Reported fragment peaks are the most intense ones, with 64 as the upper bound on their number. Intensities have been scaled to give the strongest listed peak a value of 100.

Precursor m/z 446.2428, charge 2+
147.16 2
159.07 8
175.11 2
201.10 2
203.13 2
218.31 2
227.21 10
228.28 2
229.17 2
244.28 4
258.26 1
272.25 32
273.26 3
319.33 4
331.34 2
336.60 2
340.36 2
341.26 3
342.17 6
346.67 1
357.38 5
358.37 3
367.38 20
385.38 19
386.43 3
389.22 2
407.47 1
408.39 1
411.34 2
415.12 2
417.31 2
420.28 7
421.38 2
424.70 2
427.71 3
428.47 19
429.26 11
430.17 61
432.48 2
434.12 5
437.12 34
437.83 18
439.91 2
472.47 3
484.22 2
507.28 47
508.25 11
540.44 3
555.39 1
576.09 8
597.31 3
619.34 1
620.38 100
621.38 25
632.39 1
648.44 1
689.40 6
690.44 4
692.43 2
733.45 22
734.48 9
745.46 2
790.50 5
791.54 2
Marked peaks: 319.33 y3; 420.28 y4; 507.28 y5; 620.38 y6; 733.45 y7; 790.50 y8; 159.07 b2; 272.25 b3; 385.38 b4; 472.47 b5; 745.46 b8; 367.38 y7++ or b4-H2O; 437.12 precursor-H2O++; 386.43 b4 iso1; 421.38 y4 iso1; 508.25 y5 iso1; 621.38 y6 iso1; 734.48 y7 iso1; 791.54 y8 iso1
Proposed sequence: TGILSTGDK, 99%
Formula: C37H66N10O15; Calculated monoisotopic mass: 890.4709 Da; Mass error: +0.2 ppm; Cleavages seen: 7 of 8; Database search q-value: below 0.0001; Observed mass: 890.471 Da; Order taken from the database: G7-D8

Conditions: Organisms in this study: Bathymodiolus thermophilus and Bathymodiolus azoricus. Digestion: trypsin. Fragments were measured at unit resolution, so match them within 0.5 m/z.